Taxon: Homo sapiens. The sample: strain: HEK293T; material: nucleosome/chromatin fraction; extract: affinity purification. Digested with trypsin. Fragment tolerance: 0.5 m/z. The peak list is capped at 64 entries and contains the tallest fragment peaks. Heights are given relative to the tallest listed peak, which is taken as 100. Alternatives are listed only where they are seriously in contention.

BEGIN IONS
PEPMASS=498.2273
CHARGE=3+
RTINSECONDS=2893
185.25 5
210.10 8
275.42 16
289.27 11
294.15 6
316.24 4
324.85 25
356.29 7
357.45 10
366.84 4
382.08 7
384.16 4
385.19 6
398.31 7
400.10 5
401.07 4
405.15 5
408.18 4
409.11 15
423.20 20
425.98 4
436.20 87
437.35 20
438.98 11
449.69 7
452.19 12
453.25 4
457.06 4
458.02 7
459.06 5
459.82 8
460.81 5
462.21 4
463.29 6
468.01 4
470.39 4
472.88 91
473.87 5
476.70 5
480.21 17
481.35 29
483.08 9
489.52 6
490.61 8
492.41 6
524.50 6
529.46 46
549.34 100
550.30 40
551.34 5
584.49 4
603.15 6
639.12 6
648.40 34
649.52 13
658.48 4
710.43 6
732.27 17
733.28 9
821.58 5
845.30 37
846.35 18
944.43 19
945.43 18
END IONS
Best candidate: HM[Oxidation]C[Carbamidomethyl]DGDIVIFNR
Estimated probability: 98%
Theoretical neutral mass: 1491.6599 Da | Precursor error: +0.1 ppm | Explained intensity: 66% | Bond coverage: 6 of 11 | From protein: DNA-directed RNA polymerase II subunit RPB1 (POLR2A, P24928) | Location: 449-460 | Species: Homo sapiens | Neutral mass: 1491.660 Da | Order taken from the database: H1-G5, N11-R12
Annotated peaks: 289.27 y2 +NR, 436.20 y3 +F, 549.34 y4 +I, 275.42 y4++, 648.40 y5 +V, 324.85 y5++, 438.98 y7++ +DI, 732.27 b6, 845.30 b7 +I, 423.20 b7++, 944.43 b8 +V, 472.88 b8++, 529.46 b9++ +I, 437.35 y3 isotope, 550.30 y4 isotope, 649.52 y5 isotope, 733.28 b6 isotope, 846.35 b7 isotope